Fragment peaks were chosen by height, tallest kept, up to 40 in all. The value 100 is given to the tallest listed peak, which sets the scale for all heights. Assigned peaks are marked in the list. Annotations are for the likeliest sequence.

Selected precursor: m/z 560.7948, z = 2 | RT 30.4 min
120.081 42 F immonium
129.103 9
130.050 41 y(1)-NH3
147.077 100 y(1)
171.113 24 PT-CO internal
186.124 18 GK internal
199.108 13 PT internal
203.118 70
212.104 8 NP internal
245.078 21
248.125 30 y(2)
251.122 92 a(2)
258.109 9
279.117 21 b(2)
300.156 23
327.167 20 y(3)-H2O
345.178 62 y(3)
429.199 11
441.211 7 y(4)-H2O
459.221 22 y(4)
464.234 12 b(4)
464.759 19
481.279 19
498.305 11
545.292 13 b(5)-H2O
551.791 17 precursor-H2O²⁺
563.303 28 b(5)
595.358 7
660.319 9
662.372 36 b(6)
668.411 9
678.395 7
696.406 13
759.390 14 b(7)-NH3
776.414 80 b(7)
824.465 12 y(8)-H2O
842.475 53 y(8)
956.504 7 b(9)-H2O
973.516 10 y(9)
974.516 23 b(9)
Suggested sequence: FMGKVVNPTQ (very strong)
Chemical formula: C50H81N13O14S
Cleavages seen: 8 of 9
Source protein: Alpha-1-antitrypsin (SERPINA1, P01009)
Residues: 408-417
Species: Homo sapiens
Neutral mass: 1119.575 Da
Specificity: one end was not made by the enzyme
Order not shown by the fragments: G3-K4

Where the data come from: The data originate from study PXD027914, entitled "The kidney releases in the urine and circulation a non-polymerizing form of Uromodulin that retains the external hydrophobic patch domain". Source organism: Homo sapiens. The enzyme used for digestion was chymotrypsin. The data were collected using HCD fragmentation.